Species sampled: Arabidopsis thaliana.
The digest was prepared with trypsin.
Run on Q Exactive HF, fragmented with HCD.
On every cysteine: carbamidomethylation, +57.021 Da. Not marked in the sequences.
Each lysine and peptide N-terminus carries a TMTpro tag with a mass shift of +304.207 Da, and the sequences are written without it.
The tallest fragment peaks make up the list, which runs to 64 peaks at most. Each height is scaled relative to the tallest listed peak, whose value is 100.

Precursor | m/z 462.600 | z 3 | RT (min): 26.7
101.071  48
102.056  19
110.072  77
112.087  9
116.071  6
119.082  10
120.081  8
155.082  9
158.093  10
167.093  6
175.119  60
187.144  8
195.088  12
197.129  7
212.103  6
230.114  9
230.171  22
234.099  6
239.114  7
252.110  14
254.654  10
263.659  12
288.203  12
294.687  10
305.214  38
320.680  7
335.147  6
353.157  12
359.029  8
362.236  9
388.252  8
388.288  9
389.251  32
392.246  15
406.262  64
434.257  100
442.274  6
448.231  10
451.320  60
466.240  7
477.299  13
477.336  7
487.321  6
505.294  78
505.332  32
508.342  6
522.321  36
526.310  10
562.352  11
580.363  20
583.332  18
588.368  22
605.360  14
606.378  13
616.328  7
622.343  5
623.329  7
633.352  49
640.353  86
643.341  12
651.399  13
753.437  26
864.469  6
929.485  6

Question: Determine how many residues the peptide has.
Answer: It contains 10 residues.

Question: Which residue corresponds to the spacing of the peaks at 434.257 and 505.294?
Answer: A difference of 71.037 is observed; it matches alanine (A), residue mass 71.037.

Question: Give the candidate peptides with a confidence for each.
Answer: EAQLGGHTLR [confident, 99%]

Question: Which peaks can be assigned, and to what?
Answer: y1 175.12, y2 288.20, y3 389.25, y4 526.31, y4²⁺ 263.66, y5 583.33, y6 640.35, y6²⁺ 320.68, y7 753.44, b1 434.26, b2 505.29, b3 633.35, y1-NH3 158.09, y4-H2O²⁺ 254.65, y6-H2O 622.34, y6-NH3 623.33, y8-NH3 864.47, b3-NH3 616.33, a1 406.26, a2 477.30, a3 605.36, int(GH-CO) 167.09, int(GH) 195.09, int(HT) 239.11, int(GGH) 252.11, int(GGHT) 353.16, imm Q 101.07, imm E 102.06, imm H 110.07, imm R-NH3 112.09, whole tag 305.21

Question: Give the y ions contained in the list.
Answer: y1, y2, y3, y4, y5, y6 and y7.

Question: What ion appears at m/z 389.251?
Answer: m/z 389.251 is labelled y3, which refers to the last 3 residues (TLR), charge 1+.